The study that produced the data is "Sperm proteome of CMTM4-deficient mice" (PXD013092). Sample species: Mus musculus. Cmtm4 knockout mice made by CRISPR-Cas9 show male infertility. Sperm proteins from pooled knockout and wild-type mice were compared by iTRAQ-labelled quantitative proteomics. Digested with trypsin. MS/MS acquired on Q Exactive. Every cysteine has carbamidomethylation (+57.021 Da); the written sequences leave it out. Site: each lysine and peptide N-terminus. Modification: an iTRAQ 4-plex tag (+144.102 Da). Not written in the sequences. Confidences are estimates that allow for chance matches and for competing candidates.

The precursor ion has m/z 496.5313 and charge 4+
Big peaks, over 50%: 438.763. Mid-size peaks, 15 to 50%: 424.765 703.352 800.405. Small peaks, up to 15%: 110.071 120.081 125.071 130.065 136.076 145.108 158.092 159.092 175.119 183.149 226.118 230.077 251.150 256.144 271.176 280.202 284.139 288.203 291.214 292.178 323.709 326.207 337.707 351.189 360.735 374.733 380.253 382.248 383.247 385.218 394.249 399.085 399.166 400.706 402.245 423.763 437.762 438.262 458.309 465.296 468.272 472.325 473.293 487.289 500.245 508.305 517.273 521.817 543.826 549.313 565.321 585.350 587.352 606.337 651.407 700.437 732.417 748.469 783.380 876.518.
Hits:
1. FSKPQPPIPWDNLR: 0.99
Modified residues: only the fixed ones
Molecular formula: C88[13C]6H143N23[15N]2O22
Calculated monoisotopic mass: 1982.0982 Da
From protein: Carboxylesterase 5A (Ces5a, Q6AW46)
Protein positions: 72-85
Precursor neutral mass: 1982.096 Da
Residues the ladder does not order: S2-K3, P7-I8
Fragment ions: 175.119: y_1; 288.203: y_2; 402.245: y_3; 517.273: y_4; 703.352: y_5; 800.405: y_6; 400.706: y_6^2+; 292.178: b_1; 651.407: b_3; 326.207: b_3^2+; 374.733: b_4^2+; 876.518: b_5; 438.763: b_5^2+; 487.289: b_6^2+; 158.092: y_1-17; 271.176: y_2-17; 385.218: y_3-17; 500.245: y_4-17; 783.380: y_6-17; 226.118: int. PQ; 230.077: int. DN; 256.144: int. PW-28; 284.139: int. PW; 399.166: int. PWD; 585.350: int. SKPQ; 120.081: imm F; 159.092: imm W; 145.108: tag ion